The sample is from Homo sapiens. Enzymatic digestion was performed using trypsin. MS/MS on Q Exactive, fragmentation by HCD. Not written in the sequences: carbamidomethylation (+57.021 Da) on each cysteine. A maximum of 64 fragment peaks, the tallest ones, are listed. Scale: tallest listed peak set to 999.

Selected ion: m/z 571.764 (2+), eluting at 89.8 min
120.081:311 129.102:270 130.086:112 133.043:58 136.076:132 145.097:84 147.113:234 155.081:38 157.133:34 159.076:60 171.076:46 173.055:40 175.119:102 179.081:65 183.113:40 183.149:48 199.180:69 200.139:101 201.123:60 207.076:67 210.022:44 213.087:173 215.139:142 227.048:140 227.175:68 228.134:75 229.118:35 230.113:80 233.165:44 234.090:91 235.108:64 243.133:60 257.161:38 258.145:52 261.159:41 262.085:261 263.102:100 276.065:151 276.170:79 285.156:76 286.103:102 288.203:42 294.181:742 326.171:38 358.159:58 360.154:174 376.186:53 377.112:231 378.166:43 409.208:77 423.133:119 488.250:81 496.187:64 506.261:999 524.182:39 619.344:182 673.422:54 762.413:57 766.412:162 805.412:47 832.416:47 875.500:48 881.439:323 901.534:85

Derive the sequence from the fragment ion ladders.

A precursor at m/z 571.764 with charge 2+ means a neutral mass of 1141.513 Da.

The y series goes from the C-terminus, and its starting value is water plus a proton (19.018):
y1 147.113: +128.095 = K
y2 294.181: +147.068 = F
y3 409.208: +115.027 = D
y4 506.261: +97.053 = P
y5 619.344: +113.083 = L/I
y6 766.412: +147.068 = F
y7 881.439: +115.027 = D
From the last y ion up to MH+: 261.08 = maybe C(+57.02) + T, or M(+15.99) + N; order not shown

b series from the N-terminal end, starting value H+ (1.007):
b2 262.085: +261.078 = maybe C(+57.02) + T, or M(+15.99) + N; order not shown
b3 377.112: +115.027 = D
b4 524.182: +147.070 = F

Combined: [261.078]DFLPDFK. These steps give only the mass of each gap. L = Leu or Ile.

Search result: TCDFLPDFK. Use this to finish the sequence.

- TC[Carbamidomethyl]: calculated 261.078, observed 261.078
Whole peptide: calculated 1141.511 Da, measured 1141.513.

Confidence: secure
Fragment assignments: 506.26 (y4); 294.18 (y2); 881.44 (y7); 120.08 (immonium F); 129.10 (y1-H2O); 262.09 (b2); 147.11 (y1); 377.11 (b3); 619.34 (y5); 360.15 (int. PDF); 213.09 (int. PD); 766.41 (y6); 276.07 (int. CD); 423.13 (int. CDF); 130.09 (y1-NH3); 263.10 (int. DF); 234.09 (a2); 488.25 (y4-H2O); 276.17 (y2-H2O); 409.21 (y3); 496.19 (a4); 235.11 (int. DF-CO); 133.04 (immonium C(cam)); 376.19 (int. DFL); 233.17 (int. FL-CO); 261.16 (int. FL); 524.18 (b4); 326.17 (int. LPD)